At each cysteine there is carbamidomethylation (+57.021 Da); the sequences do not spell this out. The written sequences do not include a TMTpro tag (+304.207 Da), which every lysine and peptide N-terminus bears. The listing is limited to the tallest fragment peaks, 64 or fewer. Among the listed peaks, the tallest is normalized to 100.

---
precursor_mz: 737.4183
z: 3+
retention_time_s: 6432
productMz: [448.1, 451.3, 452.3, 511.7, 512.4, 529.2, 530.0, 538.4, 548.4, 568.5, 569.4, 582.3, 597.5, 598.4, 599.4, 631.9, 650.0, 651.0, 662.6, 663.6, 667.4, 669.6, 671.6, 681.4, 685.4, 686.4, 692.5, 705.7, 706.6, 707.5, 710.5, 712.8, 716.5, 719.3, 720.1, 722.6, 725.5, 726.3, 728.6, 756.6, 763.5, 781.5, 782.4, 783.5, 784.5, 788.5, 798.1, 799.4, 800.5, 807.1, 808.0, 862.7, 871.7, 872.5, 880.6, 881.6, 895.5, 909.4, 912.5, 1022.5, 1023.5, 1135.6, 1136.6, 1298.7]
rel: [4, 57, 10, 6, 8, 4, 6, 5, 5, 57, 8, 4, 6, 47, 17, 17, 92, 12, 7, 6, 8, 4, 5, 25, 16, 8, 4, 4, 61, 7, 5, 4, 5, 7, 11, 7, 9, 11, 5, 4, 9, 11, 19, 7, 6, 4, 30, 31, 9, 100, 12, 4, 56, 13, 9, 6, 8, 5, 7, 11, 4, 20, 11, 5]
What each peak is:
y1 451.3
y1 iso1 452.3
y6++ 538.4
b7++ 568.5
y2 598.4
y2 iso1 599.4
b8++ 650.0
y3-H2O or a3 667.4
y3 685.4
y3 iso1 686.4
b9++ 706.6
b10++ 763.5
y4-H2O 781.5
y4-NH3 782.4
y4-NH3 iso1 783.5
b11-H2O++ 798.1
y4 799.4
y4 iso1 800.5
b11++ 807.1
b12-H2O++ 871.7
b12++ or y12-H2O++ 880.6
y5-NH3 895.5
b5 909.4
y5 912.5
b6 1022.5
b6 iso1 1023.5
b7 1135.6
b7 iso1 1136.6
b8 1298.7
Assignment: QFDDVLIYLNSFK (99%)
Modifications: only the fixed ones | Explained intensity: 74% | Bonds covered: 8 of 12 | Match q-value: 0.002 | From protein: Intraflagellar transport protein 56 (IFT56, A0AVF1) | Location: 374-386 | Organism: Homo sapiens

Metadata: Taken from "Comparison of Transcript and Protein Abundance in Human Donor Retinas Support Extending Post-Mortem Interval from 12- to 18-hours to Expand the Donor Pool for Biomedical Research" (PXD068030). Organism: Homo sapiens. The proteins were cleaved with trypsin. MS2 spectra: CID, acquired on Orbitrap Eclipse. Expect fragment mass errors of up to 0.5 m/z.